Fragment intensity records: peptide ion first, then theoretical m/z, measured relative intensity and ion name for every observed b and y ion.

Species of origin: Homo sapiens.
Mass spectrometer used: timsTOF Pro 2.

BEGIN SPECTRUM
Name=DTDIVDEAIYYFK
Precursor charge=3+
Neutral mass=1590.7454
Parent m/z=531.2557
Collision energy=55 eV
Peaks
217.082   658 "b2", 294.181   625 "y2", 332.109   999 "b3", 457.245   747 "y3", 620.308   983 "y4",
733.392   349 "y5", 804.429   382 "y6", 933.472   447 "y7"
END SPECTRUM

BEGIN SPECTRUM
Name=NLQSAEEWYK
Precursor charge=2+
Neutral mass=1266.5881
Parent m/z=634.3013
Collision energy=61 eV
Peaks
228.134   728 "b2", 310.176   999 "y2", 356.193   469 "b3", 496.255   938 "y3", 625.298   358 "y4",
754.341   136 "y5", 825.378   617 "y6", 912.410   876 "y7", 1040.468   456 "y8", 1121.490   222 "b9"
END SPECTRUM

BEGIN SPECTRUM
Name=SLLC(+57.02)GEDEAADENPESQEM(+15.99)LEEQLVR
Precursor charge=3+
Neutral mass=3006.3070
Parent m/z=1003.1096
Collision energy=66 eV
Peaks
201.123   799 "b2", 274.187   356 "y2", 314.207   389 "b3", 387.271   859 "y3", 474.238   319 "b4",
515.330   302 "y4", 644.373   362 "y5", 645.822   49 "y10 2+", 660.302   351 "b6", 689.338   232 "y11 2+",
773.415   999 "y6", 775.329   221 "b7", 802.385   410 "y13 2+", 859.407   421 "y14 2+", 886.499   319 "y7",
904.372   351 "b8", 975.409   103 "b9", 1033.535   119 "y8", 1046.446   54 "b10", 1052.479   270 "y18 2+",
1161.473   49 "b11", 1162.577   254 "y9", 1290.515   113 "b12", 1290.636   113 "y10", 1377.668   108 "y11",
1404.558   205 "b13", 1501.611   113 "b14", 1506.710   130 "y12", 1603.763   302 "y13", 1717.686   140 "b16",
1845.744   108 "b17", 1974.787   211 "b18"
END SPECTRUM

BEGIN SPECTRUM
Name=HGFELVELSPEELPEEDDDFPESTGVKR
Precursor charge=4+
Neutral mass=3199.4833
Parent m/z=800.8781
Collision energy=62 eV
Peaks
342.156   999 "b3", 459.304   622 "y4", 471.199   245 "b4", 560.352   683 "y5", 584.283   662 "b5",
647.383   642 "y6", 683.318   510 "y12 2+", 683.351   520 "b6", 776.426   387 "y7", 812.394   408 "b7",
860.887   347 "y15 2+", 873.479   754 "y8", 917.429   510 "y16 2+", 925.478   500 "b8", 1020.547   601 "y9",
1135.574   316 "y10", 1238.605   571 "b11", 1367.648   734 "b12", 1400.111   428 "b25 2+", 1720.766   306 "y15"
END SPECTRUM

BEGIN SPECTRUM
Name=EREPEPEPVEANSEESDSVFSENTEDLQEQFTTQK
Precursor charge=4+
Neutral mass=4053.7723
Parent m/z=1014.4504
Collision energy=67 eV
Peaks
275.171   669 "y2", 376.219   627 "y3", 415.194   702 "b3", 434.196   677 "b7 2+", 477.267   512 "y4",
512.246   595 "b4", 596.778   537 "b10 2+", 624.335   438 "y5", 632.296   677 "b11 2+", 641.289   421 "b5",
689.318   553 "b12 2+", 732.834   999 "b13 2+", 734.352   396 "y12 2+", 738.342   636 "b6", 752.394   726 "y6",
797.355   570 "b14 2+", 861.876   570 "b15 2+", 867.384   669 "b7", 881.436   438 "y7", 905.392   182 "b16 2+",
1009.495   471 "y8", 1063.505   495 "b9", 1122.579   239 "y9", 1123.508   471 "y19 2+", 1173.006   107 "b21 2+",
1192.548   413 "b10", 1237.606   818 "y10", 1263.585   281 "b11", 1296.067   619 "y22 2+", 1366.649   297 "y11",
1377.628   74 "b12", 1594.705   380 "y28 2+", 1722.745   190 "b15", 1809.777   438 "b16", 1924.804   149 "b17"
END SPECTRUM